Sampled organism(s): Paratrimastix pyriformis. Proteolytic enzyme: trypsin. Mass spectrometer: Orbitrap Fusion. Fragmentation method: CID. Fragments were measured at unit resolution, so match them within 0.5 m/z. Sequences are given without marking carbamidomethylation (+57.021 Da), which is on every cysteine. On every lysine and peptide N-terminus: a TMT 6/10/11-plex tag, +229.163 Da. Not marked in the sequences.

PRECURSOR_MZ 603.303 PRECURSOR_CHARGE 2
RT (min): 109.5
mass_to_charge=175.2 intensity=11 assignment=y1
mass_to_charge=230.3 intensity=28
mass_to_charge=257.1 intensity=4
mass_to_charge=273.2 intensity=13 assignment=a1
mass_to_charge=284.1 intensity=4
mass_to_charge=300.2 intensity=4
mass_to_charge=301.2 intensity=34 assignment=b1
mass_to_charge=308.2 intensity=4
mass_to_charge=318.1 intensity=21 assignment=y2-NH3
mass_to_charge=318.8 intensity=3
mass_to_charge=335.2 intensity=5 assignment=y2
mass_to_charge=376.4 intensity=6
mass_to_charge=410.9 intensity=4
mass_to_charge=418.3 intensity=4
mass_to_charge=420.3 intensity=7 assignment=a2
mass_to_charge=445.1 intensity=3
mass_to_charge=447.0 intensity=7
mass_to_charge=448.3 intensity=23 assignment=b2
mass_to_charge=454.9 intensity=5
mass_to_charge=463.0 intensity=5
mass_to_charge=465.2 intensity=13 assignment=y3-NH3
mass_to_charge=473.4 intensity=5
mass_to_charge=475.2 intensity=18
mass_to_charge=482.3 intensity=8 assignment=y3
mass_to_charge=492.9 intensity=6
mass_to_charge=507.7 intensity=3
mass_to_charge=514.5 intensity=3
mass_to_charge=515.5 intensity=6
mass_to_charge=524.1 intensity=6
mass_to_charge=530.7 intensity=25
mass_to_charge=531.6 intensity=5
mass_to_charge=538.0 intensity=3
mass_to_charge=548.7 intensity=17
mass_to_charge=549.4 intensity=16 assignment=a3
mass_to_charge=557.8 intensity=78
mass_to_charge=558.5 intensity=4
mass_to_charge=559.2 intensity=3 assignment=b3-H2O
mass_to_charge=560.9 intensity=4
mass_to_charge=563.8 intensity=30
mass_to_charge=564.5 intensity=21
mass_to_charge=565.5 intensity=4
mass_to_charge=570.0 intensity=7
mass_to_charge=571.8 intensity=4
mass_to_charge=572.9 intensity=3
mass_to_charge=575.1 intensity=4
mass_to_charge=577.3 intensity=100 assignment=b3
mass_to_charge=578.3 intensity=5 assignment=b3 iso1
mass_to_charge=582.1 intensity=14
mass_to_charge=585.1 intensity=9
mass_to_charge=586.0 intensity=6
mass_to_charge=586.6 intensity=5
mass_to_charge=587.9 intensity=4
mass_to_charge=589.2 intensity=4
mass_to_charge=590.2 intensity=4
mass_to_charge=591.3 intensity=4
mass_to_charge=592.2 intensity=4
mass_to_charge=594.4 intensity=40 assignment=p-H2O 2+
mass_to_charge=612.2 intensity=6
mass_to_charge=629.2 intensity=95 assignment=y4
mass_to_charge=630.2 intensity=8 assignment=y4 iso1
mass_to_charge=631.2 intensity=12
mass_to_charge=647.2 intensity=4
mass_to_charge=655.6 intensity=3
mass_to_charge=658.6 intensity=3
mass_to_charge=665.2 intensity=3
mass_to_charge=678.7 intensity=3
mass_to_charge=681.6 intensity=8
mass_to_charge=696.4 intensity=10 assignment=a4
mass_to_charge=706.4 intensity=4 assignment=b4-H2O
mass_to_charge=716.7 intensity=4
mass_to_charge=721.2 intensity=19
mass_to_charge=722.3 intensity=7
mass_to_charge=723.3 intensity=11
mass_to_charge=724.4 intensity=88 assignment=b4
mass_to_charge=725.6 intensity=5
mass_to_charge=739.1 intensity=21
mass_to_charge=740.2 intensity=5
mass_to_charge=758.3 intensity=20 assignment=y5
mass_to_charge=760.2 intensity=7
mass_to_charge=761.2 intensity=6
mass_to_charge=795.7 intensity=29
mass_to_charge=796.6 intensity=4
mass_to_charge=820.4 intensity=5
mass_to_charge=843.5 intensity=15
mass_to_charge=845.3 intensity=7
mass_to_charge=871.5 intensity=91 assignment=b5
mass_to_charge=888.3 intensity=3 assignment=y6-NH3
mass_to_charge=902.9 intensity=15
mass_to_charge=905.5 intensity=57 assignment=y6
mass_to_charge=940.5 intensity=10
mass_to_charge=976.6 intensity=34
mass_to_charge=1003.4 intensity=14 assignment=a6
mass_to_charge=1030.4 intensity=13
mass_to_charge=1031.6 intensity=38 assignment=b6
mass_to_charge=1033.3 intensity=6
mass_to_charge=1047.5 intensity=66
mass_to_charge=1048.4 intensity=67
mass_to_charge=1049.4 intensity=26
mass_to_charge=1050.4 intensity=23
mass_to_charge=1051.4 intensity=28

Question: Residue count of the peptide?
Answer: A total of 7 residues.

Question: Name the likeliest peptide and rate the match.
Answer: AFEFFCR
Estimated probability: 99%
Runners-up: none in contention

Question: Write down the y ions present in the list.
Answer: y1, y2, y3, y4, y5 and y6.

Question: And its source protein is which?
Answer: UDP-glucose 4-epimerase (PAPYR_701, A0ABQ8UY48), residues 349 to 355.

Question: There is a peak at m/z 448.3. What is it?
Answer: The ion b2 gives the peak at m/z 448.3; it corresponds to the first 2 residues (AF), charge 1+.